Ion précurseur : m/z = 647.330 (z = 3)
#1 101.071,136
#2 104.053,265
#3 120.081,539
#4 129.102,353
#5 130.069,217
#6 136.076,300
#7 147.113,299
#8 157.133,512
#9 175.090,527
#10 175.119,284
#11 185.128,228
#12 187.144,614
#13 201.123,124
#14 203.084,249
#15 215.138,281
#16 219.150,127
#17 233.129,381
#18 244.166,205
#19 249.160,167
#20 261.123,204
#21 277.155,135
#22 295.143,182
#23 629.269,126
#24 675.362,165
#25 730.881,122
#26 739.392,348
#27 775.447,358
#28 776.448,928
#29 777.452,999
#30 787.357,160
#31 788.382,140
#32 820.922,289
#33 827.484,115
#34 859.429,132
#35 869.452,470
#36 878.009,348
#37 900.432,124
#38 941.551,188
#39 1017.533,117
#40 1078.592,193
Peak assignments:
mz,ion
147.113,y1 +K
675.362,y11(2+)
739.392,y12(2+) +Q
820.922,y13(2+) +Y
869.452,y14(2+) +P
203.084,b2 +MA
129.102,y1-H2O
730.881,y12-NH3(2+)
175.090,a2
101.071,imm(Q)
104.053,imm(M)
120.081,imm(F)
136.076,imm(Y)
Putative peptide: MAPYQFIERPTPFNTK (0.90)
Mods: none; Calculated monoisotopic mass: 1938.9662 Da; Intensity explained: 35%; Bond coverage: 5 of 15; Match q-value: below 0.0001; Neutral mass: 1938.968 Da

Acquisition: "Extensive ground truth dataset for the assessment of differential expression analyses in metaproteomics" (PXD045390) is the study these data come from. Digestion: trypsin. The instrument was Orbitrap Exploris 480, and the fragmentation method was HCD.